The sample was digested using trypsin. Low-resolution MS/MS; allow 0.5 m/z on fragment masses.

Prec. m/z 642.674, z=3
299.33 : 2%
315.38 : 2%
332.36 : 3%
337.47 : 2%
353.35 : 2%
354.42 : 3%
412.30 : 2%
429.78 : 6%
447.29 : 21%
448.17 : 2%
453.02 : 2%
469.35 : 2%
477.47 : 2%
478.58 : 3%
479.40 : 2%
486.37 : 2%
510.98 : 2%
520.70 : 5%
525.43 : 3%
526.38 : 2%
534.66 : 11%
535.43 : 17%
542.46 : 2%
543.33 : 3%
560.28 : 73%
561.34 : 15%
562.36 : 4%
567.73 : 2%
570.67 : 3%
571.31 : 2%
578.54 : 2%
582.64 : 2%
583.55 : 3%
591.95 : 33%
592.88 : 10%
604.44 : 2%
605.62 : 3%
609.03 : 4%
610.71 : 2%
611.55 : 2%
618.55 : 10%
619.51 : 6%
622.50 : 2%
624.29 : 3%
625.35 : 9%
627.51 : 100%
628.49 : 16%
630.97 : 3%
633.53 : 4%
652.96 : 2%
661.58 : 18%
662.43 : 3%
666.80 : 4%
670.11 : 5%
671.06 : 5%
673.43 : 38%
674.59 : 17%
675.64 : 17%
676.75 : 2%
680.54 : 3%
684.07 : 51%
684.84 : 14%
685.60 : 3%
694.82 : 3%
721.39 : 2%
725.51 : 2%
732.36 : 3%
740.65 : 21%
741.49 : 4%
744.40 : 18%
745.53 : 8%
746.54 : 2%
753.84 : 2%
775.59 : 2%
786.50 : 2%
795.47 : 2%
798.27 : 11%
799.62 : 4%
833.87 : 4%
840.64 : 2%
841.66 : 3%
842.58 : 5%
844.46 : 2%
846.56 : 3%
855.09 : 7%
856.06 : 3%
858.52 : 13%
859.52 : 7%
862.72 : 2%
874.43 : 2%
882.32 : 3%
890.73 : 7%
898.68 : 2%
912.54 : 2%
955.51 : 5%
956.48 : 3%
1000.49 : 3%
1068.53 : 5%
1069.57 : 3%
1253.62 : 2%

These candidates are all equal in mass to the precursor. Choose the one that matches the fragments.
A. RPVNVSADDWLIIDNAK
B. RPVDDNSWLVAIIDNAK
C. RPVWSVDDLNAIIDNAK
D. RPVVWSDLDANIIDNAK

Candidate C. b and y ions with a match: 19 for A, 19 for B, 26 for C and 22 for D.

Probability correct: 99%
Marked peaks: y3 at 332.36; y8++ at 429.78; y4 at 447.29; y4 iso1 at 448.17; y9++ at 486.37; y5-NH3 at 543.33; y5 at 560.28; y5 iso1 at 561.34; b10++ at 591.95; b11-H2O++ at 618.55; b11++ at 627.51; y6 at 673.43; y6 iso1 at 674.59; b12++ at 684.07; b6 at 725.51; b13++ at 740.65; y7 at 744.40; y7 iso1 at 745.53; b14++ at 798.27; b15++ at 855.09; y8 at 858.52; y8 iso1 at 859.52; b8 at 955.51; b8 iso1 at 956.48; b11 at 1253.62